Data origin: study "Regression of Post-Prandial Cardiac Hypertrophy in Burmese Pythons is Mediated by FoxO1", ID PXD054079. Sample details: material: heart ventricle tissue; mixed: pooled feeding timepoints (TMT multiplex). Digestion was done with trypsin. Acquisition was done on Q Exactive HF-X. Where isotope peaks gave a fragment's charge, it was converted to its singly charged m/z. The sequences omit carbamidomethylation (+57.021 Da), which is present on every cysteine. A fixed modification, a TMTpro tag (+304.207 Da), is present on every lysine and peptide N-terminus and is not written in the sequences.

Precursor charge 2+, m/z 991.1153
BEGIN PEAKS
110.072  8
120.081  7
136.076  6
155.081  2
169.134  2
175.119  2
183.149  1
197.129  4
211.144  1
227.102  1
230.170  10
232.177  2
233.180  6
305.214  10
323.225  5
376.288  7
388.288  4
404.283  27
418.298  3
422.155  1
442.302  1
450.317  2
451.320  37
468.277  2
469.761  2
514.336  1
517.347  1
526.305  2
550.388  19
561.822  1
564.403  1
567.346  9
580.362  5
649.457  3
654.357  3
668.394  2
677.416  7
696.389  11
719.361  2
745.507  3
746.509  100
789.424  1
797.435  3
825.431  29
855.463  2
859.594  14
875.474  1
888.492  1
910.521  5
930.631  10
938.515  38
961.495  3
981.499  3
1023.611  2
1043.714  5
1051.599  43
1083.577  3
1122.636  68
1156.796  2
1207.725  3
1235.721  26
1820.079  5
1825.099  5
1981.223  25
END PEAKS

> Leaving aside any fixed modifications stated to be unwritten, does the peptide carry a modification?
Negative.

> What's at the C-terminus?
Lysine, written K.

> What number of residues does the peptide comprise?
A total of 12 residues.

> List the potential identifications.
VYEELLAIPVVK, firm

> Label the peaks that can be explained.
136.076 immonium Y
169.134 int. PV-CO
183.149 int. IP-CO
197.129 int. PV
211.144 int. IP
305.214 intact tag
376.288 a(1)
404.283 b(1)
422.155 int. YEE
451.320 y(1)
550.388 y(2)
567.346 b(2)
649.457 y(3)
668.394 a(3)
696.389 b(3)
746.509 y(4)
797.435 a(4)
825.431 b(4)
859.594 y(5)
910.521 a(5)
930.631 y(6)
938.515 b(5)
1023.611 a(6)
1043.714 y(7)
1051.599 b(6)
1122.636 b(7)
1156.796 y(8)
1207.725 a(8)
1235.721 b(8)
1981.223 precursor